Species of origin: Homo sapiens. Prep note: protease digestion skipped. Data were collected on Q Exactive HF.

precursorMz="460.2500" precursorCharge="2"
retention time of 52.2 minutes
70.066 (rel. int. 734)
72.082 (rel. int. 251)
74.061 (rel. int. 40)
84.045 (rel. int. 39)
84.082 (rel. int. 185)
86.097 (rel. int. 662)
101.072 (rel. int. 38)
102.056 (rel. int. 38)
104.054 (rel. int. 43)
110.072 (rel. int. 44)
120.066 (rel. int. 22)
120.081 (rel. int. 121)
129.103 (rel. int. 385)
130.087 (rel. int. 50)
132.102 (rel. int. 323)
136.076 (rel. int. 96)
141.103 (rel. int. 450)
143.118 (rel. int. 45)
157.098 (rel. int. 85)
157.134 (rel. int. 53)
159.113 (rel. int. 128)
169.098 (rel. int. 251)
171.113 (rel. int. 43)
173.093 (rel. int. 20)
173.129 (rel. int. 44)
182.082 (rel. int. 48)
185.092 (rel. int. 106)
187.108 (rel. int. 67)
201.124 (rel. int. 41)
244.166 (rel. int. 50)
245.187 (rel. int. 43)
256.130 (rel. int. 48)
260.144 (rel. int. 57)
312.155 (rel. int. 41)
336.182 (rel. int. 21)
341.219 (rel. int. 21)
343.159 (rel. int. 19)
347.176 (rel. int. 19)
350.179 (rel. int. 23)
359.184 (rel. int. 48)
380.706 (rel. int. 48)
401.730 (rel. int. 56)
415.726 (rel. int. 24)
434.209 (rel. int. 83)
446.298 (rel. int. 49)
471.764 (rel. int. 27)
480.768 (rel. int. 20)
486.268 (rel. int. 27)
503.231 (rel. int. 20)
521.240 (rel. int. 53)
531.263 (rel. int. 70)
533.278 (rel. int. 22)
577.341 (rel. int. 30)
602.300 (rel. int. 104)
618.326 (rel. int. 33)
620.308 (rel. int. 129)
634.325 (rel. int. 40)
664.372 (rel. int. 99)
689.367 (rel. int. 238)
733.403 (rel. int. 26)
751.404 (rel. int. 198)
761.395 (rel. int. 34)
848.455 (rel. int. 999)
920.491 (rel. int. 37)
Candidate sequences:
1. APSSMKSVL: 0.99
Modified residues: none
Chemical formula: C39H70N10O13S
Calculated mass: 918.4845 Da
Mass error: +1.1 ppm
Matched intensity: 70%
Bonds covered: 7 of 8
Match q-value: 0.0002
Protein match: Solute carrier family 15 member 2 (SLC15A2, Q16348)
Protein positions: 637-645
Stretches of unproven order: S7-V8
Peak labels: 848.455 [y8+]; 70.066 [immonium P]; 86.097 [immonium L/I]; 141.103 [a2+]; 132.102 [y1+]; 72.082 [immonium V]; 169.098 [b2+]; 751.404 [y7+]; 84.082 [immonium K-NH3]; 159.113 [internal-SV-CO]; 185.092 [internal-PS]; 602.300 [b6+]; 664.372 [y6+]; 157.098 [internal-PS-CO]; 434.209 [internal-SSMK]; 531.263 [internal-PSSMK]; 187.108 [internal-SV]; 260.144 [internal-MK]; 446.298 [y4+]; 256.130 [b3+]; 104.054 [immonium M]; 577.341 [y5+]; 415.726 [y8-H2O++]; 347.176 [internal-SMK]; 343.159 [b4+]